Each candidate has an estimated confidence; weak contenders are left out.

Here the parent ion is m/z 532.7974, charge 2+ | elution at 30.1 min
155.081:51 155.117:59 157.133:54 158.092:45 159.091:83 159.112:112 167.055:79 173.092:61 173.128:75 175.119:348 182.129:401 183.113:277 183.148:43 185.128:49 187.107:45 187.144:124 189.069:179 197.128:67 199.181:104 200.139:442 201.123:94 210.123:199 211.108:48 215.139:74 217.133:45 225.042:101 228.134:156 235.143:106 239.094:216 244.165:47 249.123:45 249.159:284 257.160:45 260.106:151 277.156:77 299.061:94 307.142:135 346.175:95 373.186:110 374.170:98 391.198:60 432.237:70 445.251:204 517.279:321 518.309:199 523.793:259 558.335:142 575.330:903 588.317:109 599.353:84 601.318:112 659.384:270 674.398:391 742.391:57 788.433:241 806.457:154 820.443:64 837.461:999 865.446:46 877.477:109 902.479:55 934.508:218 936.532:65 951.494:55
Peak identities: y1 +R at 175.12, y4 +PFV at 518.31, y5 +G at 575.33, y6 +V at 674.40, y7 +Y at 837.46, y8 +V at 936.53, b2 +QV at 228.13, b3 +Y at 391.20, y1-NH3 at 158.09, y2-NH3 at 257.16, b2-H2O at 210.12, b2-NH3 at 211.11, b3-H2O at 373.19, b3-NH3 at 374.17, a2 at 200.14, precursor-H2O++ at 523.79, int(GP) at 155.08
Putative peptide: QVYVGPFVR [99%]
Chemical formula: C51H77N13O12 | Cleavages seen: 6 of 8 | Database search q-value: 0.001

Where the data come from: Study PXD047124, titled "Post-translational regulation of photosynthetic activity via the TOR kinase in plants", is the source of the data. In terms of species, the sample is from Nicotiana benthamiana. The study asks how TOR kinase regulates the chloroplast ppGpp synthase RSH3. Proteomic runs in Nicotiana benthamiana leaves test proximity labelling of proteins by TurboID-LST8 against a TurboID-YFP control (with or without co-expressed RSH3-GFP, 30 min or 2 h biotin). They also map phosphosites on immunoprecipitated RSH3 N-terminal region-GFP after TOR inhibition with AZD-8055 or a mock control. Conditions of this sample: material: leaf; treatment: biotin labelling; time: 2 h; extract: streptavidin enrichment of biotinylated proteins. The digesting enzyme was trypsin. Measured on Q Exactive (HCD).